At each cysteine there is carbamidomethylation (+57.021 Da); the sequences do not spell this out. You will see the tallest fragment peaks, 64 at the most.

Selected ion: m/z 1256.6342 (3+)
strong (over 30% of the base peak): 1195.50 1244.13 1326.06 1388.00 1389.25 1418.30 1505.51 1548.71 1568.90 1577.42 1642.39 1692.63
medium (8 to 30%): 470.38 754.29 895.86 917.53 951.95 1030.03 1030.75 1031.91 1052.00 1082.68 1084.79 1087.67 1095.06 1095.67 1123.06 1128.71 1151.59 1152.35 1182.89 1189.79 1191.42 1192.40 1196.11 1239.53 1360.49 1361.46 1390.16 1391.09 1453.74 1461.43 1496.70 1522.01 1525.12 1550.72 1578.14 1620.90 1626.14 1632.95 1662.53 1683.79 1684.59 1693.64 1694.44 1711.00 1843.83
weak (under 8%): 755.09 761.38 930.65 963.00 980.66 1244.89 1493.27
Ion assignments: 1388.00: y12 | 1030.03: y18^2 | 1151.59: y20^2 +KD | 1360.49: y24^2 | 761.38: b8 | 1191.42: b23^2 | 1239.53: b24^2 +P | 1548.71: b29^2
Candidate sequences:
* GETVTEGSSSNAYAIKDGVIYTHPINNYILNGITR: 0.90
PTMs: none | Intensity explained: 11% | Backbone bonds with an ion: 7 of 34 | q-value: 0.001 | Protein: D-alanine aminotransferase (dat, P63511) | Protein positions: 173-207 | Order not fixed by the main ion series: G1-S8, S9-N11, A12-I15, K16-D17, G18-H23, I25-I29, L30-R35

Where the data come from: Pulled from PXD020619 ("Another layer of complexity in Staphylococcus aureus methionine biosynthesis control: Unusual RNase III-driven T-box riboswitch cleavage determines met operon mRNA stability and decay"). Source species: Staphylococcus aureus subsp. aureus str. Newman. Sample details: strain: Newman; material: cells; medium: chemically defined medium without methionine; treatment: methionine addition after methionine deprivation; dose: 10 mM methionine. The proteins underwent trypsin digestion. Fragments were measured at unit resolution, so match them within 0.5 m/z.